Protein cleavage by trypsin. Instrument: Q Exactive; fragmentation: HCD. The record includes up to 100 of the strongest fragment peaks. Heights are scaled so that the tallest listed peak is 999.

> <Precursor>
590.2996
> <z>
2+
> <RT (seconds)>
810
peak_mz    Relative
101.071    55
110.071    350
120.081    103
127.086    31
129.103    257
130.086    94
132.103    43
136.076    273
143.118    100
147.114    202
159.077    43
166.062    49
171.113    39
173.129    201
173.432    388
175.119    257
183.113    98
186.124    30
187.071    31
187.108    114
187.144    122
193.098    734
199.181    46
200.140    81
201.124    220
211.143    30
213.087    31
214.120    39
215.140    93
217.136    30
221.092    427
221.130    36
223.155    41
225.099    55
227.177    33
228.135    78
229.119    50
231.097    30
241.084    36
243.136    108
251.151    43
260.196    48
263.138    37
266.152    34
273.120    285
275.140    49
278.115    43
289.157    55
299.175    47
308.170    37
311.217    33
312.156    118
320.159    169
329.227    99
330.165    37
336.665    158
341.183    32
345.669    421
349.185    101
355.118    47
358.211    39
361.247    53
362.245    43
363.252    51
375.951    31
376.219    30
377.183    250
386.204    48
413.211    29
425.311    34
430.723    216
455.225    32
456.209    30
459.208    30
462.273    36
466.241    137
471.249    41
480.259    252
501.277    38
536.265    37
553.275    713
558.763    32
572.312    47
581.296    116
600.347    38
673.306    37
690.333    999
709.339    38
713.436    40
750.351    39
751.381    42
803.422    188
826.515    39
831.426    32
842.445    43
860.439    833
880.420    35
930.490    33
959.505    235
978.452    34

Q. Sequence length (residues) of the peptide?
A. Peptide length = 11 residues.

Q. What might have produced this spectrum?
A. GYVGIHSSGFR
Posterior probability: 99%

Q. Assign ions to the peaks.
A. 175.119 y(1), 466.241 y(4), 553.275 y(5), 690.333 y(6), 345.669 y(6)^2, 803.422 y(7), 860.439 y(8), 430.723 y(8)^2, 959.505 y(9), 480.259 y(9)^2, 221.092 b(2), 320.159 b(3), 377.183 b(4), 673.306 y(6)-NH3, 336.665 y(6)-H2O^2, 471.249 y(9)-H2O^2, 193.098 a(2), 349.185 a(4), 581.296 precursor-H2O^2, 143.118 internal GI-CO, 171.113 internal GI, 223.155 internal IH-CO, 225.099 internal HS, 251.151 internal IH, 263.138 internal YV, 308.170 internal GIH, 110.071 immonium H, 120.081 immonium F, 136.076 immonium Y

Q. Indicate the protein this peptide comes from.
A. DEAD-box ATP-dependent RNA helicase 56 (RH56, Q9LFN6), residues 39 to 49; number of other genes with the same peptide: 4.

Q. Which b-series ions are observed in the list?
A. b2, b3 and b4.

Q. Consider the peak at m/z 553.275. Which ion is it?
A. m/z 553.275, ion y(5), the last 5 residues (SSGFR), charge 1+.